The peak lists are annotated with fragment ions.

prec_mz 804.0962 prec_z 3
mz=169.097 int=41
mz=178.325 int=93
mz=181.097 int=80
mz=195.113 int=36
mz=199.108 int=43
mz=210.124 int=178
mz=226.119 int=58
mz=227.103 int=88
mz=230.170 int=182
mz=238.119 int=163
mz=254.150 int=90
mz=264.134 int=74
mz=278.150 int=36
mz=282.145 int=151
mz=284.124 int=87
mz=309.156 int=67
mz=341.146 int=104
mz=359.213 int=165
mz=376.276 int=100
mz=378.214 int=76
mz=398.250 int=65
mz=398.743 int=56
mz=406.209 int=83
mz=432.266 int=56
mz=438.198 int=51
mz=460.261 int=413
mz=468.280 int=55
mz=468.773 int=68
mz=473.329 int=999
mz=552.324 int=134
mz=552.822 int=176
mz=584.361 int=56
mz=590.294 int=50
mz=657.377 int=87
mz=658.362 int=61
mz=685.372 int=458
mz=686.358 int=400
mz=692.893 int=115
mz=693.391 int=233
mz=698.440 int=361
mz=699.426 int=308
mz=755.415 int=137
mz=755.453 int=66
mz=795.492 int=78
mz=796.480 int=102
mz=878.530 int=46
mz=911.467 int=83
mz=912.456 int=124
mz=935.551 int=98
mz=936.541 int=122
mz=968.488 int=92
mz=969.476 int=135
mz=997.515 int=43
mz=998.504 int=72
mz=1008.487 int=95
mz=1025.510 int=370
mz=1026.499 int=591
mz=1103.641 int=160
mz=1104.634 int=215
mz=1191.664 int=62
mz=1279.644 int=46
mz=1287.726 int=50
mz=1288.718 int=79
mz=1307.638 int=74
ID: none found

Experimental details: This sample is of Mus musculus origin. Experimental condition: strain: C57BL/6J; material: quadriceps muscle; extract: TiO2 phosphopeptide enrichment (acetyl-lysine flow-through); sex: male; mixed groups: young, aged, aged + Corylin, pooled reference. Cleaved with trypsin. Data acquired on Orbitrap Fusion Lumos.